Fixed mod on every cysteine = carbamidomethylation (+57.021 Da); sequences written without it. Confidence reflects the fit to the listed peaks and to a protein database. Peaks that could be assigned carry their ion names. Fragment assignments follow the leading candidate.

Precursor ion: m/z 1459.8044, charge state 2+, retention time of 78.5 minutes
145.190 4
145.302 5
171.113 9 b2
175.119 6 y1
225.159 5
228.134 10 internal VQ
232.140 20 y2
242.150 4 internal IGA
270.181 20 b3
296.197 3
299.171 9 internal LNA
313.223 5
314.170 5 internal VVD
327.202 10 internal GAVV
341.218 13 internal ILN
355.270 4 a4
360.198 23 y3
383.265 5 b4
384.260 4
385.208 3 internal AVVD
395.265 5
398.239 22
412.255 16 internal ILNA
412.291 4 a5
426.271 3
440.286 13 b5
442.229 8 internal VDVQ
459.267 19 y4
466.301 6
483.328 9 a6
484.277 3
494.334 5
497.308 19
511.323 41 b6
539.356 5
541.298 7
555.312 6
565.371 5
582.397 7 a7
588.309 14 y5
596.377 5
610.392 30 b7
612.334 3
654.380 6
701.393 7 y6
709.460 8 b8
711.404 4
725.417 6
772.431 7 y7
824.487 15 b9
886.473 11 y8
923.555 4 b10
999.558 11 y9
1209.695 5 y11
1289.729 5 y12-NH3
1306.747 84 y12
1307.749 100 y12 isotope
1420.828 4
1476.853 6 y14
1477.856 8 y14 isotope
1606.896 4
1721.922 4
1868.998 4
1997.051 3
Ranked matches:
* VAVIGAVVDVQFDEGLPPILNALEVQGR (99%)
Modified residues: none
Chemical formula: C132H216N34O40
Calculated mass: 2917.5913 Da
Mass error: +1.0 ppm
Bond coverage: 21 of 27
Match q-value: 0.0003
From protein: ATP synthase F(1) complex catalytic subunit beta, mitochondrial (Atp5f1b, P56480)
Organism: Mus musculus
Observed mass: 2917.594 Da
Order taken from the database: V1-A2, Q11-E14, G15-L16, P18-I19

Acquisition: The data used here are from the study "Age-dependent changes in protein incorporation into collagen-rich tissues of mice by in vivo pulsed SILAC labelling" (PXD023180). Taxon: Mus musculus. Cleavage enzyme: trypsin. For these spectra the fragmentation method was HCD.